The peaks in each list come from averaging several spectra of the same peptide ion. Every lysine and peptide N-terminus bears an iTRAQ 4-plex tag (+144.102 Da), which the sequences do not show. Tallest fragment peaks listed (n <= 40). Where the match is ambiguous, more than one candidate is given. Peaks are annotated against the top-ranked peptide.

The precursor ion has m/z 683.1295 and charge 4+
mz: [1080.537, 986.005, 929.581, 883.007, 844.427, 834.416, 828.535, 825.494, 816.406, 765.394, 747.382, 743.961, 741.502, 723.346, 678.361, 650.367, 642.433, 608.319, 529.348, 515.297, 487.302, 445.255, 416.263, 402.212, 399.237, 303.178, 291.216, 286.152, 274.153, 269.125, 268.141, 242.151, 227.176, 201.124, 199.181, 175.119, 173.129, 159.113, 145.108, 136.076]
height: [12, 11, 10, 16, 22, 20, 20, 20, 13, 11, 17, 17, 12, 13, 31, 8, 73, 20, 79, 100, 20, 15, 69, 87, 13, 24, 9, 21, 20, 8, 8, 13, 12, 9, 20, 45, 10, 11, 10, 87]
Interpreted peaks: 136.076 is immonium Y; 145.108 is intact tag; 173.129 is internal SL-CO; 175.119 is y1; 199.181 is internal LI-CO; 201.124 is internal SL; 227.176 is internal LI; 242.151 is internal QI; 274.153 is b1; 286.152 is y2-NH3; 303.178 is y2; 399.237 is y3-NH3; 402.212 is b2; 416.263 is y3; 445.255 is internal GKD; 487.302 is a3; 515.297 is b3; 529.348 is y4; 608.319 is internal DYGK; 642.433 is y5; 650.367 is a4; 678.361 is b4; 741.502 is y6; 743.961 is y12++; 747.382 is b5-H2O; 765.394 is b5; 825.494 is y13++; 828.535 is y7; 834.416 is b6-H2O; 844.427 is b12++; 883.007 is y14++; 929.581 is y8; 986.005 is b15-H2O++; 1080.537 is b8
Best match: EQIYSSLDYGKDLTSVLILQR (prob. 0.99)
Modified residues: only the fixed ones
Chemical formula: C117[13C]6H201N29[15N]2O38
Calculated monoisotopic mass: 2728.4891 Da
Share of listed intensity explained: 94%
Order not fixed by the main ion series: S6-L7, G10-D12

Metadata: Species of origin: Plasmodium falciparum. Dissociation method: HCD.